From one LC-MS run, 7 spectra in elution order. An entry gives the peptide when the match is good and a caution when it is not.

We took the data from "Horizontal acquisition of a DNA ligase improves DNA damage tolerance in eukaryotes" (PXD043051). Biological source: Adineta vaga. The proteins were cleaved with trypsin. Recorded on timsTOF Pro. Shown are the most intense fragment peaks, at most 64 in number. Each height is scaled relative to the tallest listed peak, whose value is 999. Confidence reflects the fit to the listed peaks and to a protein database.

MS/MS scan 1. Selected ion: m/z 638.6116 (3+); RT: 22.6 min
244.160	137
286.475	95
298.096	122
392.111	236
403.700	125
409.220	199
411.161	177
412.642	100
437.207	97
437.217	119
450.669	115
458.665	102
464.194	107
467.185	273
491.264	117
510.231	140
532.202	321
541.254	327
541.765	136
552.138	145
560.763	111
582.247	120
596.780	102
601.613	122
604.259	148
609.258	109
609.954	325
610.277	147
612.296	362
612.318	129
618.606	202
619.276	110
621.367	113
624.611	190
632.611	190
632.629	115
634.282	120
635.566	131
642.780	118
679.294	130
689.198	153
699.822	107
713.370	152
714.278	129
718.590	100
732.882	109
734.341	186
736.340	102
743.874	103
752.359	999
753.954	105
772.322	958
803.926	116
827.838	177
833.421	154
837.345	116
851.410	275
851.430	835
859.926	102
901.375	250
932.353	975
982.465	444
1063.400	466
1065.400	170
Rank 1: LEGHTDVVMC[Carbamidomethyl]C[Carbamidomethyl]AC[Carbamidomethyl]HPK
Estimated confidence: 90%
Calculated mass: 1912.8052 Da
Error: +4.0 ppm
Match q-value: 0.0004
Peak labels: 541.254 -> y4+; 612.296 -> y5+ +A; 772.322 -> y6+ +C[Carbamidomethyl]; 932.353 -> y7+ +C[Carbamidomethyl]; 1063.400 -> y8+ +M; 532.202 -> y8++; 437.217 -> b4+; 752.359 -> b7+ +TDV; 851.430 -> b8+ +V; 982.465 -> b9+ +M; 827.838 -> y14-NH3++; 734.341 -> b7-H2O+; 833.421 -> b8-H2O+; 409.220 -> a4+; 632.611 -> p-H2O+++; 298.096 -> internal C[Carbamidomethyl]H; 411.161 -> internal GHTD; 552.138 -> internal C[Carbamidomethyl]C[Carbamidomethyl]AC[Carbamidomethyl]

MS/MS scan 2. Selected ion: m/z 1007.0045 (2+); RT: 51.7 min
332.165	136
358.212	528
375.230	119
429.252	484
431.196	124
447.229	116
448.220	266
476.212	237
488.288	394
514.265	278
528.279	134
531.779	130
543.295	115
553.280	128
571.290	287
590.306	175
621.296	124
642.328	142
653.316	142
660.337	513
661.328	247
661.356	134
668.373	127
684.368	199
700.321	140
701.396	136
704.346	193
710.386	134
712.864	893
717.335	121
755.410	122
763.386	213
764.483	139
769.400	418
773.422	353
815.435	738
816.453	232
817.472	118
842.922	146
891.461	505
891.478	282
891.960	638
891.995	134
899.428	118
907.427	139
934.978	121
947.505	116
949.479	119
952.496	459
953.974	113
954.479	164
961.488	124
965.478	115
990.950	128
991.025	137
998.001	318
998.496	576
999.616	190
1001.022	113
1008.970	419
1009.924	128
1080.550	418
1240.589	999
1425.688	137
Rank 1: GSSPFLAIC[Carbamidomethyl]QHNNVELAR
Estimated confidence: 99%
Calculated mass: 2011.9898 Da
Error: +2.3 ppm
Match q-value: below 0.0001
Peak labels: 488.288 -> y4+; 701.396 -> y6+ +NV; 815.435 -> y7+ +N; 952.496 -> y8+ +H; 1080.550 -> y9+ +Q; 1240.589 -> y10+ +C[Carbamidomethyl]; 712.864 -> y12++ +AI; 769.400 -> y13++ +L; 891.461 -> y15++ +PF; 934.978 -> y16++ +S; 476.212 -> b5+; 660.337 -> b7+ +LA; 773.422 -> b8+ +I; 684.368 -> y6-NH3+; 531.779 -> y9-H2O++; 704.346 -> y12-NH3++; 571.290 -> b6-H2O+; 642.328 -> b7-H2O+; 755.410 -> b8-H2O+; 448.220 -> a5+; 998.001 -> p-H2O++; 998.496 -> p-NH3++; 358.212 -> internal PFL; 429.252 -> internal PFLA; 891.960 -> y15++ M+1

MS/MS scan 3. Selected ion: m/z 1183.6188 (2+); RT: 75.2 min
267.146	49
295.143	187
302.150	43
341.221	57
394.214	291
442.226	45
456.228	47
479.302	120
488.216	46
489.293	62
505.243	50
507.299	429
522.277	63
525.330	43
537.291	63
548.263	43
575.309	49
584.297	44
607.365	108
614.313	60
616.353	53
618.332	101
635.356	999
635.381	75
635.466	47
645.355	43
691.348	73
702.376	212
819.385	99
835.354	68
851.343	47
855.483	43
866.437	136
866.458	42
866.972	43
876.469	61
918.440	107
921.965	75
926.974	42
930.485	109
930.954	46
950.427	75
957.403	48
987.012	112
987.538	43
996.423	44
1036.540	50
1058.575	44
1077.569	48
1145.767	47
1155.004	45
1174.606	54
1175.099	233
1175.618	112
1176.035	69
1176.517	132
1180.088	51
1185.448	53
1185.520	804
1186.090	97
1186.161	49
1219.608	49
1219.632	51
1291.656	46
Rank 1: FFVIQPGSTVATSLSEGEQIQK
Estimated confidence: 65%
Also possible: FFVIQPGSTVATSLSEGEQLQK [25%]
I/L variants: identical fragment masses.
Peak labels, assuming the first: 645.355 -> y5+; 702.376 -> y6+ +G; 918.440 -> y8+ +SE; 1219.608 -> y11+ +TSL; 866.437 -> y17++; 930.485 -> y18++ +Q; 987.012 -> y19++ +I; 1036.540 -> y20++ +V; 295.143 -> b2+ +FF; 394.214 -> b3+ +V; 507.299 -> b4+ +I; 635.356 -> b5+ +Q; 876.469 -> b8+ +PGS; 921.965 -> y18-NH3++; 489.293 -> b4-H2O+; 618.332 -> b5-NH3+; 1058.575 -> b10-H2O+; 267.146 -> a2+; 479.302 -> a4+; 1174.606 -> p-H2O++; 1175.099 -> p-NH3++; 442.226 -> internal PGSTV

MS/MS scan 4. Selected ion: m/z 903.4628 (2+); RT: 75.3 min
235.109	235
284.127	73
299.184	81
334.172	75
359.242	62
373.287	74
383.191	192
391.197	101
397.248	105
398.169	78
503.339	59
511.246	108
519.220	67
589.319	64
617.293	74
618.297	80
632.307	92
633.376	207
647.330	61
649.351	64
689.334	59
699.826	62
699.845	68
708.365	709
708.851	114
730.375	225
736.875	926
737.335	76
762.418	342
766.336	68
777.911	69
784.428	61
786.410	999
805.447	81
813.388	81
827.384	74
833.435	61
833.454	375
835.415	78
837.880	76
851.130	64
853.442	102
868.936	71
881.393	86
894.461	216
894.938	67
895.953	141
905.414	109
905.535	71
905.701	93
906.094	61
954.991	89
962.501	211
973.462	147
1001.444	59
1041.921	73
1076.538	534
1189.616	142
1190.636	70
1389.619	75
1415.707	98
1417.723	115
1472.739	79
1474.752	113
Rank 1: AYVGPQLDEAEMTLLR
Estimated confidence: 90%
Calculated mass: 1804.9029 Da
Error: +4.5 ppm
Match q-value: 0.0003
Peak labels: 633.376 -> y5+; 762.418 -> y6+ +E; 833.454 -> y7+ +A; 962.501 -> y8+ +E; 1415.707 -> y12+; 708.365 -> y12++; 1472.739 -> y13+ +G; 736.875 -> y13++; 786.410 -> y14++ +V; 235.109 -> b2+ +AY; 334.172 -> b3+ +V; 391.197 -> b4+ +G; 973.462 -> b9+; 699.845 -> y12-NH3++; 827.384 -> b8-NH3+; 894.461 -> p-H2O++; 894.938 -> p-NH3++

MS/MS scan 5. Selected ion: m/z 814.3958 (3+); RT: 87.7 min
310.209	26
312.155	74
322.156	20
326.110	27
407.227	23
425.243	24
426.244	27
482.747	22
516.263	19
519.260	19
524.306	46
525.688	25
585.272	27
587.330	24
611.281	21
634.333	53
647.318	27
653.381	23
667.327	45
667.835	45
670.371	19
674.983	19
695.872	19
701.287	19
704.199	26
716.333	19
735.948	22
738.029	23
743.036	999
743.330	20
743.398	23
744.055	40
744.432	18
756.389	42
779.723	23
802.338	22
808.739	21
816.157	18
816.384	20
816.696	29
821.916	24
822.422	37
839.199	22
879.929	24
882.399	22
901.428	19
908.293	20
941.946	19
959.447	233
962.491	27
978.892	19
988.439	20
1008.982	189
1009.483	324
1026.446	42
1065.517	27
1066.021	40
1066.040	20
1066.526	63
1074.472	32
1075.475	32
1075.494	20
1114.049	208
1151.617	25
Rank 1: DVPIVC[Carbamidomethyl]DMSSNFLTRPFDVTK
Estimated confidence: 90%
Calculated mass: 2440.1767 Da
Error: -4.5 ppm
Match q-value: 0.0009
Peak labels: 756.389 -> y13++; 821.916 -> y14++ +M; 959.447 -> y16++ +C[Carbamidomethyl]D; 1008.982 -> y17++ +V; 1065.517 -> y18++ +I; 1114.049 -> y19++ +P; 743.036 -> y19+++; 312.155 -> b3+ +DVP; 425.243 -> b4+ +I; 524.306 -> b5+ +V; 407.227 -> b4-H2O+; 585.272 -> internal PIVC[Carbamidomethyl]D; 822.422 -> y14++ M+1; 1009.483 -> y17++ M+1; 1066.021 -> y18++ M+1; 1066.526 -> y18++ M+2

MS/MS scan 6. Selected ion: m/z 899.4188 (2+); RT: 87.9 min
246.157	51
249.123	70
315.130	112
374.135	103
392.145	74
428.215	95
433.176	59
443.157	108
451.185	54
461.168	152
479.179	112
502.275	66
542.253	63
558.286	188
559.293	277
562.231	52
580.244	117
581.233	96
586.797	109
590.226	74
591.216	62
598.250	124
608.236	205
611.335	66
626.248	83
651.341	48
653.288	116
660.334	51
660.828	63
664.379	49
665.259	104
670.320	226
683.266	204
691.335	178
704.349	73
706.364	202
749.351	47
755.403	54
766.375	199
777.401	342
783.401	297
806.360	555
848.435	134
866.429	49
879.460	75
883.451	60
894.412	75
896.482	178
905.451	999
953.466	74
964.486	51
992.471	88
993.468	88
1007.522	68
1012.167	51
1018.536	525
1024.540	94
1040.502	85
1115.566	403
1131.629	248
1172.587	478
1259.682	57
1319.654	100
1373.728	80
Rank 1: EFDSFGPLVDC[Carbamidomethyl]WVAR
Estimated confidence: 99%
Calculated mass: 1796.8192 Da
Error: +2.1 ppm
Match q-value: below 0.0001
Peak labels: 246.157 -> y2+ +AR; 691.335 -> y5+ +C[Carbamidomethyl]WV; 806.360 -> y6+ +D; 1115.566 -> y9+ +PLV; 558.286 -> y9++; 1172.587 -> y10+ +G; 586.797 -> y10++; 1319.654 -> y11+ +F; 660.334 -> y11++; 392.145 -> b3+ +EFD; 479.179 -> b4+ +S; 626.248 -> b5+ +F; 683.266 -> b6+ +G; 992.471 -> b9+ +PLV; 374.135 -> b3-H2O+; 461.168 -> b4-H2O+; 608.236 -> b5-H2O+; 665.259 -> b6-H2O+; 249.123 -> a2+; 451.185 -> a4+; 598.250 -> a5+; 993.468 -> b9+ M+1
Probable second peptide in the scan: LSPEAIDSTIVGNVMQSSSDAAYIAR (3+, m/z 899.11): 611.335 -> b6+; 664.379 -> y6+; 953.466 -> y9+; 1040.502 -> y10+

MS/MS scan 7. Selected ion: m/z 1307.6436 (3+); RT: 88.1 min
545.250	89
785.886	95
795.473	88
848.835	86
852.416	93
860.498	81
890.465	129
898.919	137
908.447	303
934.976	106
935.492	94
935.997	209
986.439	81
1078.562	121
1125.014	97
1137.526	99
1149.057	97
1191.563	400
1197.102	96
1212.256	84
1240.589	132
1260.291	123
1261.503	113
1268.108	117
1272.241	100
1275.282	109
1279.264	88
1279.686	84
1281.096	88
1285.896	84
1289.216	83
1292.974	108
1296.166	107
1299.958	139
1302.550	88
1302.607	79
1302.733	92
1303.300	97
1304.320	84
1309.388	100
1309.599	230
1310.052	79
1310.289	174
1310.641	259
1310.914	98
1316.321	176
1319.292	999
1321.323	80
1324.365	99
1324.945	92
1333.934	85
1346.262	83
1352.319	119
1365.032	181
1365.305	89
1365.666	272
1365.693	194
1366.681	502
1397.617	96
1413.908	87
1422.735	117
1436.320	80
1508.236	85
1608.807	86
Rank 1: SGNADVYKNEIPGGQYTNLQFQAFSLGLGSQFENVK
Estimated confidence: 60%
Also possible: something unlisted [40%]
Peak labels: 908.447 -> y8+; 1078.562 -> y10+ +GL; 1365.693 -> y25++; 1191.563 -> b11+; 1149.057 -> b21++; 1365.666 -> b25++